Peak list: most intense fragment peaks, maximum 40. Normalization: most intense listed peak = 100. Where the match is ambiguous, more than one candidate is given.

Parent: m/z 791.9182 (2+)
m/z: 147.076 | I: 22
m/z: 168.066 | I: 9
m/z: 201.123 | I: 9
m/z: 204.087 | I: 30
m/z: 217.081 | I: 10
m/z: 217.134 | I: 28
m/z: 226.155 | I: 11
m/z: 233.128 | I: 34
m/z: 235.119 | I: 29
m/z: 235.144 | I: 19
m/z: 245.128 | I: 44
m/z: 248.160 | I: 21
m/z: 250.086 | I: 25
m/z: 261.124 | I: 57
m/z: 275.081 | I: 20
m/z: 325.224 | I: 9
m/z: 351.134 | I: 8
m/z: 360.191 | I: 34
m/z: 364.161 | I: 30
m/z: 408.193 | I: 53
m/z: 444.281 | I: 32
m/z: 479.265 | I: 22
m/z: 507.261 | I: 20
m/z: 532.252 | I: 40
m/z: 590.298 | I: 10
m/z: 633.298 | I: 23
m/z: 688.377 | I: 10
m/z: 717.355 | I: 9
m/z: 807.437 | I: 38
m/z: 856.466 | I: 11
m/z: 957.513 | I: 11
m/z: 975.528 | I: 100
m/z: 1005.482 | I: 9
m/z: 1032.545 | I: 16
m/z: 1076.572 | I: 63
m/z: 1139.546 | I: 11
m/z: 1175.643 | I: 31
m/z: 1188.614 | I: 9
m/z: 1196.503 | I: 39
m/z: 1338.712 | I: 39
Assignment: FPYVTPAPHEPVKT (very strong)
PTMs: none | Molecular formula: C76H111N17O20 | Error: +1.7 ppm | Cleavages seen: 7 of 13 | Species: Mus musculus | Neutral mass: 1581.822 Da | Order taken from the database: F1-P2, P6-A7, P8-E10, P11-V12, K13-T14
Annotation:
y(9)	975.528
y(10)	1076.572
int. PY	261.124
b(3)	408.193
b(2)	245.128
int. PAPHE	532.252
y(12)	1338.712
y(7)	807.437
int. PYV	360.191
int. PY-CO	233.128
y(4)	444.281
y(11)	1175.643
int. PHE	364.161
int. PH	235.119
a(2)	217.134
y(9)-H2O++	479.265
y(2)	248.160
b(4)	507.261
b(10)	1139.546
y(9)-H2O	957.513
int. PHEPVK	688.377
b(5)-H2O	590.298
int. PVK	325.224
int. VT	201.123

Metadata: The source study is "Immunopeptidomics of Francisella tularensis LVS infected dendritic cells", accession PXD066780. No digest: the peptides were measured without adding a protease. Instrument of acquisition: Q Exactive.